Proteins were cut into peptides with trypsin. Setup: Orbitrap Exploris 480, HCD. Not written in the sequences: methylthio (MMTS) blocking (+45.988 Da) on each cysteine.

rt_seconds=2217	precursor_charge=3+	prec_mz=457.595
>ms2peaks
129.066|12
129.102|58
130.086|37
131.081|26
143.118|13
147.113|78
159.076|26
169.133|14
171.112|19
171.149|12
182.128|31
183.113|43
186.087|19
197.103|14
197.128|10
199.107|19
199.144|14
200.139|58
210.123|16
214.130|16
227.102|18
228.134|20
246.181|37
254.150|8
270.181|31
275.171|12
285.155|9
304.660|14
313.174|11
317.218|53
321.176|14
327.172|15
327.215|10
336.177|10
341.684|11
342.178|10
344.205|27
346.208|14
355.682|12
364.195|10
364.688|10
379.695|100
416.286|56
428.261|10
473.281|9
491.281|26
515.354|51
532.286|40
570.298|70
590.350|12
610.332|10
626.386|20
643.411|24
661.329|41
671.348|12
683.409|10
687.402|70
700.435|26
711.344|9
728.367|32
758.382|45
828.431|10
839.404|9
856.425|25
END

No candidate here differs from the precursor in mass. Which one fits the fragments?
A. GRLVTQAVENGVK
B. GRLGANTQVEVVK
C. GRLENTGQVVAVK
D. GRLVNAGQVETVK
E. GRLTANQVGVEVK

Answer: C

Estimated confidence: 99%
Peaks accounted for: y1-H2O at 129.102, y1-NH3 at 130.086, y1 at 147.113, b2-NH3 at 197.103, b2 at 214.130, y2 at 246.181, internal-VVA at 270.181, internal-GQV at 285.155, y3 at 317.218, b6-H2O²⁺ at 327.172, b3 at 327.215, b6²⁺ at 336.177, b7-H2O²⁺ at 355.682, b7²⁺ at 364.688, y4 at 416.286, y5 at 515.354, b5 at 570.298, y6-NH3 at 626.386, y6 at 643.411, b6 at 671.348, y7-NH3 at 683.409, y7 at 700.435, b7-NH3 at 711.344, b7 at 728.367, a8 at 828.431, b8-NH3 at 839.404, b8 at 856.425